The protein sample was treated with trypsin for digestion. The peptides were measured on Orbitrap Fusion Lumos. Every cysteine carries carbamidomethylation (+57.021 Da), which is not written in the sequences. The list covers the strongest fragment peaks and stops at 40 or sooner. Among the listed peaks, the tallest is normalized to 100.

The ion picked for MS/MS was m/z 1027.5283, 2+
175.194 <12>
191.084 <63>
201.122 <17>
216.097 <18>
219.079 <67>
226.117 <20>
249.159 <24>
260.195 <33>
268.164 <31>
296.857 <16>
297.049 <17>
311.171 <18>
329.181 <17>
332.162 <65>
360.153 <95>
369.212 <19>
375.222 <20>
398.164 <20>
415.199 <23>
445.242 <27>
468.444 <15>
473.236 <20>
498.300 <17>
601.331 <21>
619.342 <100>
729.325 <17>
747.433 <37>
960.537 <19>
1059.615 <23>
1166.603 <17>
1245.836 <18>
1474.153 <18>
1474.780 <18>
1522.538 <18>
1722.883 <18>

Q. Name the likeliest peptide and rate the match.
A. M(+15.99)ALTFDDGKVNVKPFDIK
Chance of being right: 0.99

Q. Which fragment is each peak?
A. 260.20 is y2; 375.22 is y3; 619.34 is y5; 747.43 is y6; 960.54 is y8; 1059.62 is y9; 1474.78 is y13; 1722.88 is y15; 219.08 is b2; 332.16 is b3; 601.33 is y5-H2O; 268.16 is b3-CH4SO; 369.21 is b4-CH4SO; 415.20 is b4-H2O; 191.08 is a2; 360.15 is internal PFD; 473.24 is internal PFDI

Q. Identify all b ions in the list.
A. b2 and b3.

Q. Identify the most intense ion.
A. m/z 619.342 is y5: the last 5 residues (PFDIK), charge 1+.

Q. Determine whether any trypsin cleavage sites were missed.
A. Missed sites: 1, after K9.

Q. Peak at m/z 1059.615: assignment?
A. Ion: y9. m/z: 1059.615. Corresponds to the last 9 residues (VNVKPFDIK), charge 1+.